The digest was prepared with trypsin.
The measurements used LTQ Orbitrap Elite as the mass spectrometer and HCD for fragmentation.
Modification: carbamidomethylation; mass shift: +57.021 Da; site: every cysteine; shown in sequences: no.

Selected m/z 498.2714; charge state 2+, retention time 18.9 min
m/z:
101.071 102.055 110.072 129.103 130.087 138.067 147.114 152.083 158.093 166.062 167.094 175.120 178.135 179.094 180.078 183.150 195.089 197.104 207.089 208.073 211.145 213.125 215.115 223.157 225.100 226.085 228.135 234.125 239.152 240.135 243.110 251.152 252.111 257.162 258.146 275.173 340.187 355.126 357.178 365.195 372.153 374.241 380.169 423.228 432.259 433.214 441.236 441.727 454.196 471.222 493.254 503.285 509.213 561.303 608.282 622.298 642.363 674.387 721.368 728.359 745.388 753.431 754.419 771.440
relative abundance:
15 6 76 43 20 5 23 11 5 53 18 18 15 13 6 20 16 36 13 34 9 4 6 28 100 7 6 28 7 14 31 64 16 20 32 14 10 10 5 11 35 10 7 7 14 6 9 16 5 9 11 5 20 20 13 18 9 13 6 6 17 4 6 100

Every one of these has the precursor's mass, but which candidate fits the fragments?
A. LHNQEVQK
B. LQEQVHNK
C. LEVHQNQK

A - LHNQEVQK.

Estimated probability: 0.99
Peak labels: 101.071 = imm(Q); 102.055 = imm(E); 110.072 = imm(H); 129.103 = y1-H2O; 130.087 = y1-NH3; 147.114 = y1; 223.157 = a2; 251.152 = b2; 257.162 = y2-H2O; 258.146 = y2-NH3; 275.173 = y2; 357.178 = int(QEV); 365.195 = b3; 372.153 = int(NQE); 374.241 = y3; 380.169 = int(HNQ); 433.214 = y7-NH3++; 441.727 = y7++; 471.222 = int(NQEV); 493.254 = b4; 503.285 = y4; 509.213 = int(HNQE); 622.298 = b5; 721.368 = b6; 728.359 = y6-NH3; 745.388 = y6